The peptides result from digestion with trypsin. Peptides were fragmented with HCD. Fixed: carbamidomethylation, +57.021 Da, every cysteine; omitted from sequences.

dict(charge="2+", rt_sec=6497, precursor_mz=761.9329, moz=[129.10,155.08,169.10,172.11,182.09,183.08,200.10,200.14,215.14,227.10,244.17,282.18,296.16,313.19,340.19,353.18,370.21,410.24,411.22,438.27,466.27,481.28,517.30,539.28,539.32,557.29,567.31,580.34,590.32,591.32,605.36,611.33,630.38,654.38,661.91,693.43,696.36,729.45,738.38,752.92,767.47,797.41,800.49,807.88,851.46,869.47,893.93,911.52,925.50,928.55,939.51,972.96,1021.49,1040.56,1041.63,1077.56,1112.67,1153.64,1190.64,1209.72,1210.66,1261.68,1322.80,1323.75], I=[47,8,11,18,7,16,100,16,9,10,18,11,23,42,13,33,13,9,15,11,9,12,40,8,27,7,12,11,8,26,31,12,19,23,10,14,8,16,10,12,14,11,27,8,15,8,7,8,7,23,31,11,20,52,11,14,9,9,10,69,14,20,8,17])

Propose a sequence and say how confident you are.
1. QALGLTGDLPELAKP | 90%

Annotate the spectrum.
200.10 is b2 | 1040.56 is y10 | 313.19 is b3 | 353.18 is b4-NH3 | 939.51 is y9 | 539.32 is y5-H2O | 654.38 is y6 | 296.16 is b3-NH3 | 1261.68 is b13-H2O | 172.11 is a2 | 244.17 is y2 | 1323.75 is y13 | 200.14 is internal AK | 183.08 is b2-NH3 | 411.22 is internal PELA | 851.46 is b9-H2O | 1077.56 is b11-H2O | 1210.66 is y12 | 767.47 is y7 | 340.19 is internal LPE | 370.21 is b4 | 752.92 is p-H2O++ | 567.31 is b6-NH3 | 738.38 is b8-H2O | 1190.64 is b12-H2O | 227.10 is internal PE | 466.27 is b5-NH3 | 1153.64 is y11 | 215.14 is internal LT | 869.47 is b9 | 182.09 is b2-H2O
Looks chimeric with: AQLPALQAVLPSSVK (2+, m/z 761.46): 410.24 is b4 | 481.28 is b5 | 517.30 is y5 | 630.38 is y6 | 729.45 is y7 | 800.49 is y8 | 928.55 is y9 | 1041.63 is y10 | 1112.67 is y11 | 1209.72 is y12 | 1322.80 is y13